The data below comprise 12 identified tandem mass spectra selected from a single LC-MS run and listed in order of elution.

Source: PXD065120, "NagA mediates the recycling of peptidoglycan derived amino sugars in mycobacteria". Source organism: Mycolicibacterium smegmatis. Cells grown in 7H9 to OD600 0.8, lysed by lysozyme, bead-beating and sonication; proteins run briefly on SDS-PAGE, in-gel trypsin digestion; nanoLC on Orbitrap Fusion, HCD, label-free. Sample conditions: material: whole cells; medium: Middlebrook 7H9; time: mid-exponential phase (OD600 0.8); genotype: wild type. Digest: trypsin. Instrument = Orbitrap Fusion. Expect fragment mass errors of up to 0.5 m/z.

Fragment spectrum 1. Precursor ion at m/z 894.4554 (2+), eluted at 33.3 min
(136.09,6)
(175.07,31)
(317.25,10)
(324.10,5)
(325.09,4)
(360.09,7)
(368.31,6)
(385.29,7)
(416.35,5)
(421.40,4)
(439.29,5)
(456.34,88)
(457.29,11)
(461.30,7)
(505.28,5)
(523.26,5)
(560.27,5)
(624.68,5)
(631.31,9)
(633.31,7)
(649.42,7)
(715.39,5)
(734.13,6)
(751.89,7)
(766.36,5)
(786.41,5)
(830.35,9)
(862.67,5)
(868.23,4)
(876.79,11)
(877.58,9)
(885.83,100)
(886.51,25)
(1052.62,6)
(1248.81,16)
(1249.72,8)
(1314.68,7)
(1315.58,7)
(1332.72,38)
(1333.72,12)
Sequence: QSSGYPVVERNDAPIR (highly likely, 90%)
Ion assignments: 136.09 (imm. Y), 175.07 (y1), 360.09 (b4), 368.31 (y3-NH3), 385.29 (y3), 439.29 (y4-NH3), 456.34 (y4), 457.29 (y4 isotope), 505.28 (b5-H2O), 523.26 (b5), 633.31 (y11++), 830.35 (y15++), 885.83 (p-H2O++), 1052.62 (y9-NH3), 1248.81 (y11-NH3), 1249.72 (y11-NH3 isotope), 1314.68 (b12-H2O), 1315.58 (b12-NH3), 1332.72 (b12), 1333.72 (b12 isotope)

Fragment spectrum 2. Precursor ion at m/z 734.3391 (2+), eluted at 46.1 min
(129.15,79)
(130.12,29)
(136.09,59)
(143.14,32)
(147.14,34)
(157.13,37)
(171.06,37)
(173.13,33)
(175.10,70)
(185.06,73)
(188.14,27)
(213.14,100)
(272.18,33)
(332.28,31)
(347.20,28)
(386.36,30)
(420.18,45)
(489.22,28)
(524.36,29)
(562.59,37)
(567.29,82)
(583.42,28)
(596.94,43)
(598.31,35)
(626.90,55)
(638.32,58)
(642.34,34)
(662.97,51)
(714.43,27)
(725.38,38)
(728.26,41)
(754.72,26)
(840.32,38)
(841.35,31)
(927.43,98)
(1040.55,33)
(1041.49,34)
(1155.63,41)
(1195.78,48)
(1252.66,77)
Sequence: NTPDISSDAFSTGR (almost certain, 99%)
Ion assignments: 157.13 (y1-H2O), 175.10 (y1), 188.14 (a2), 420.18 (y4), 524.36 (b5-NH3), 567.29 (y5), 626.90 (y12++), 638.32 (y6), 725.38 (p-H2O++), 840.32 (y8), 927.43 (y9), 1040.55 (y10), 1155.63 (y11), 1252.66 (y12)

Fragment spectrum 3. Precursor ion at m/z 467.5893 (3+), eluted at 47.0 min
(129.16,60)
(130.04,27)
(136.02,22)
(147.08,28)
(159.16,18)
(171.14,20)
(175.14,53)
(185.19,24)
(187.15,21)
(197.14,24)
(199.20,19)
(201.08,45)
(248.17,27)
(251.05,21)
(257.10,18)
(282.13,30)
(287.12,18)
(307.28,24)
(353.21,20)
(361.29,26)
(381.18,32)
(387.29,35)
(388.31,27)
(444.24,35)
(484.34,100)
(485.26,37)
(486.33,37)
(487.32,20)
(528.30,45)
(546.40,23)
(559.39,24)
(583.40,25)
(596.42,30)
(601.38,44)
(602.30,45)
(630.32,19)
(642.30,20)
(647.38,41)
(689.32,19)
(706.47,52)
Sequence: SGHVFIINGDLTK (almost certain, 99%)
Ion assignments: 129.16 (y1-H2O), 147.08 (y1), 248.17 (y2), 282.13 (b3), 353.21 (a4), 361.29 (y3), 381.18 (b4), 528.30 (b5), 630.32 (y6-NH3), 647.38 (y6)

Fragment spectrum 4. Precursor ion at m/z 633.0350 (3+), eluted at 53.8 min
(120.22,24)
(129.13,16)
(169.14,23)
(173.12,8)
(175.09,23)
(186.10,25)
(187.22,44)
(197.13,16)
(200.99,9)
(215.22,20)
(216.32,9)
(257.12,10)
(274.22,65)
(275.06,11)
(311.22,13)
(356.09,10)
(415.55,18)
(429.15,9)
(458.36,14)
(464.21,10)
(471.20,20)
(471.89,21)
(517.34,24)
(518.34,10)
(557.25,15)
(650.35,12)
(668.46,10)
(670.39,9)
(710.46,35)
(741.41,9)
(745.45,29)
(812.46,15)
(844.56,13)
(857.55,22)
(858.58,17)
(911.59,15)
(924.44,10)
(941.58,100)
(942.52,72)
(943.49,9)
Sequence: TLGKPVNFVPVIDKDVR (almost certain, 99%)
Ion assignments: 120.22 (imm. F), 175.09 (y1), 187.22 (a2), 197.13 (b2-H2O), 215.22 (b2), 274.22 (y2), 471.20 (y8++), 517.34 (y4), 518.34 (y4 isotope), 710.46 (b7), 745.45 (y6), 812.46 (b15++), 844.56 (y7), 857.55 (b8), 941.58 (y8), 942.52 (y8 isotope)

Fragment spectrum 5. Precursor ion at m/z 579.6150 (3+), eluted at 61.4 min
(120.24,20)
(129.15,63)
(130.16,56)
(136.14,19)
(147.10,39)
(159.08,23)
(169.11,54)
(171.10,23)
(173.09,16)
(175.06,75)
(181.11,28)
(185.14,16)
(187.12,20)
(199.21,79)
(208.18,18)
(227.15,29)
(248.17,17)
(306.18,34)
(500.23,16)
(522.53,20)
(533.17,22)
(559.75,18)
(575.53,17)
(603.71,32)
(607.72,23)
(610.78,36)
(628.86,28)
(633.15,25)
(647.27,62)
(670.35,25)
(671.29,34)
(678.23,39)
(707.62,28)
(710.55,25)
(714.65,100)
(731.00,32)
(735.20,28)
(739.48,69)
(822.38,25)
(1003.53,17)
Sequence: FWPTAMTTLSTHDTK (highly likely, 90%)
Ion assignments: 129.15 (y1-H2O), 147.10 (y1), 159.08 (imm. W), 248.17 (y2), 306.18 (a2), 500.23 (y4), 603.71 (y11++), 670.35 (y6-H2O), 1003.53 (y9)

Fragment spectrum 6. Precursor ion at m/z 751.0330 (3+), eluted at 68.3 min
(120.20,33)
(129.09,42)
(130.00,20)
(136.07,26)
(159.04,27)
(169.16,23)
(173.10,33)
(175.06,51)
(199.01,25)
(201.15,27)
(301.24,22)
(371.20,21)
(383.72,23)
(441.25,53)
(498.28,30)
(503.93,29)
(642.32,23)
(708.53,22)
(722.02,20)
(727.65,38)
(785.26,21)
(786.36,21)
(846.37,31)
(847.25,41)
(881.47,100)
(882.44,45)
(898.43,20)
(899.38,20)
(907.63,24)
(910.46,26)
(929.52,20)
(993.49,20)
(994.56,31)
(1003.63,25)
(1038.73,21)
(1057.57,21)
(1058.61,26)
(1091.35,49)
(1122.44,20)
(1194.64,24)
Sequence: LGRPAAEADLAEFGM[Oxidation]DGVLM[Oxidation]R (highly likely, 90%)
Ion assignments: 120.20 (imm. F), 175.06 (y1), 383.72 (b8++), 441.25 (b9++), 881.47 (b9), 882.44 (b9 isotope), 910.46 (y8), 994.56 (b10), 1057.57 (y9), 1194.64 (b12)

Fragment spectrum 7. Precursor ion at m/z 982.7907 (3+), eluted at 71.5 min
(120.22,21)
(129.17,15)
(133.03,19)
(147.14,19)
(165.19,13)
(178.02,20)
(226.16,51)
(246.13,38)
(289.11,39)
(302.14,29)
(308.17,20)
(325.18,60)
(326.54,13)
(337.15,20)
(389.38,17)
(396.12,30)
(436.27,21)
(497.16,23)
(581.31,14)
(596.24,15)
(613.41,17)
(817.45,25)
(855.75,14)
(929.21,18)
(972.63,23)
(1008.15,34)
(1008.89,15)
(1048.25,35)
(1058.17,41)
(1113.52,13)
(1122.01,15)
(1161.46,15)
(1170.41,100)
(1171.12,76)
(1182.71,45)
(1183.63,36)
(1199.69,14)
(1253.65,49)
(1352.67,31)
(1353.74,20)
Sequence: ATFC[Carbamidomethyl]QPQVASFGLTEEQARDEGYDVK (highly likely, 90%)
Ion assignments: 120.22 (imm. F), 129.17 (y1-H2O), 147.14 (y1), 246.13 (y2), 302.14 (b3-H2O), 581.31 (y5), 855.75 (y15++), 929.21 (y16++), 972.63 (y17++), 1008.15 (y18++), 1122.01 (y20++), 1170.41 (y21++)

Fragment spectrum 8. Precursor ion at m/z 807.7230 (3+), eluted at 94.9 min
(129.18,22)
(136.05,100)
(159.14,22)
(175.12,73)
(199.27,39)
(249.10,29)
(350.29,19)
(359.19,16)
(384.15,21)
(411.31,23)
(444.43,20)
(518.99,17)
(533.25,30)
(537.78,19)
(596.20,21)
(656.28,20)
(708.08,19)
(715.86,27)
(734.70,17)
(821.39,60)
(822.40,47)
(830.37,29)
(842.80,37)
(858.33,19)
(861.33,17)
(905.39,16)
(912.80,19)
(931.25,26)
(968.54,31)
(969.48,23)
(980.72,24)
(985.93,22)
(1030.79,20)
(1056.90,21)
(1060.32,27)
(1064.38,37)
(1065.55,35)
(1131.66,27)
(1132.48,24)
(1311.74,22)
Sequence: VRDLGC[Carbamidomethyl]EYAILYFPEAAYDR (highly likely, 90%)
Ion assignments: 136.05 (imm. Y), 175.12 (y1), 411.31 (y7++), 821.39 (y7), 830.37 (b7), 861.33 (y14++), 905.39 (b15-NH3++ or b15-H2O++), 968.54 (y8), 1064.38 (b9), 1131.66 (y9)

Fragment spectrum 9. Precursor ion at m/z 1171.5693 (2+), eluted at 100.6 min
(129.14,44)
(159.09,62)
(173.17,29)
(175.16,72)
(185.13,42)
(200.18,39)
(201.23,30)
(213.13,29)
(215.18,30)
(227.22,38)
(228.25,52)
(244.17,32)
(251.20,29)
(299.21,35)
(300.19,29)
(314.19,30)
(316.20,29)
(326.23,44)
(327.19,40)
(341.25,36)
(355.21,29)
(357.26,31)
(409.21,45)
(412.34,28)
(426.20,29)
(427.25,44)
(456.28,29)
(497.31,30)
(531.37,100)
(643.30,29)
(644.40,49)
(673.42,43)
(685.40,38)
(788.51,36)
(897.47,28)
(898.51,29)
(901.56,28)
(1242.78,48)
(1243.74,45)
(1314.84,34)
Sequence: AVWSALNDGNFHELDWALQR (highly likely, 90%)
Ion assignments: 159.09 (imm. W), 175.16 (y1), 357.26 (b3), 426.20 (b4-H2O), 497.31 (b5-H2O), 673.42 (y5), 788.51 (y6), 897.47 (b9-NH3), 901.56 (y7), 1314.84 (y10)

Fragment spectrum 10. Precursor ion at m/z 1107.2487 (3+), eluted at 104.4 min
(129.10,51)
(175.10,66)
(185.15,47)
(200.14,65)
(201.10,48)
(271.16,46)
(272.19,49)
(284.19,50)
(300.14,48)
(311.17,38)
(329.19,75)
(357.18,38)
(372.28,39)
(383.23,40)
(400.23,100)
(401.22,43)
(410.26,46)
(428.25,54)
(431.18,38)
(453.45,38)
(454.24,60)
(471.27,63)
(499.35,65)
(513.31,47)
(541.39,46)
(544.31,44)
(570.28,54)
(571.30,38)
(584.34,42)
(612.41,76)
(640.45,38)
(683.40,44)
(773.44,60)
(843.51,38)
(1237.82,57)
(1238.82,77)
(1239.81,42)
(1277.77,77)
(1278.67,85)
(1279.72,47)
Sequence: AAGAEVLAVSLVTNLAAGM[Oxidation]TGEPLSHAEVLQAGR (highly likely, 90%)
Ion assignments: 175.10 (y1), 200.14 (b3), 271.16 (b4), 400.23 (b5), 431.18 (y4), 499.35 (b6), 544.31 (y5), 612.41 (b7), 683.40 (b8), 843.51 (y8), 1277.77 (y12)

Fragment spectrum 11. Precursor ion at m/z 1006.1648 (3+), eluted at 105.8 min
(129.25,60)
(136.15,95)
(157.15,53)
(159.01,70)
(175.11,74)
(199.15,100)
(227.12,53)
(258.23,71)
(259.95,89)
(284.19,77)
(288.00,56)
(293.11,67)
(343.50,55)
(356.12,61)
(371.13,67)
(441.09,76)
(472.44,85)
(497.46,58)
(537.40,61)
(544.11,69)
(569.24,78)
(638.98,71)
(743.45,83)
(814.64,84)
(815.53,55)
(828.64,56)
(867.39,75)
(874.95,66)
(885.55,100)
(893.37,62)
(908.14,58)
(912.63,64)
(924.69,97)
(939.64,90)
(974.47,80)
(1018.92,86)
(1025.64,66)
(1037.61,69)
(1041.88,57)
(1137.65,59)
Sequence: GVTWVQDAWVEPADVDTYVAAAQQGALR (highly likely, 90%)
Ion assignments: 136.15 (imm. Y), 157.15 (b2), 159.01 (imm. W), 175.11 (y1), 258.23 (b3), 743.45 (y7), 885.55 (y9), 1137.65 (b21++)

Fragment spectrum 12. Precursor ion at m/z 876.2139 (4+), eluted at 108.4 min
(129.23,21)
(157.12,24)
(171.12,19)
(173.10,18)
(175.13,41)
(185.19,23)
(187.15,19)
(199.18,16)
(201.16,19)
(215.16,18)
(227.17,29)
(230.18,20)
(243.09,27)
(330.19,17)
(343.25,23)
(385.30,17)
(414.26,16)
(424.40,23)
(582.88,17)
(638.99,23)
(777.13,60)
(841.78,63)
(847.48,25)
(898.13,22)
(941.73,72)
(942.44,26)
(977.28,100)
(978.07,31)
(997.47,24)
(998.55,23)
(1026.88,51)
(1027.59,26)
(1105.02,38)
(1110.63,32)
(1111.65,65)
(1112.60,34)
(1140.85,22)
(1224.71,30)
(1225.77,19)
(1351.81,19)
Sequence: LELGVHQYGLLAGVVASIEYLSNLDEAASGTRR (highly likely, 90%)
Ion assignments: 157.12 (y1-H2O), 175.13 (y1), 215.16 (a2), 243.09 (b2), 385.30 (a4), 414.26 (y3-H2O), 424.40 (y8++), 638.99 (y12++ or b12-H2O++), 777.13 (y14++), 847.48 (y8), 898.13 (y16++), 941.73 (y17++), 977.28 (y18++), 997.47 (b9), 1026.88 (y19++), 1105.02 (y21++), 1110.63 (b10), 1351.81 (b13)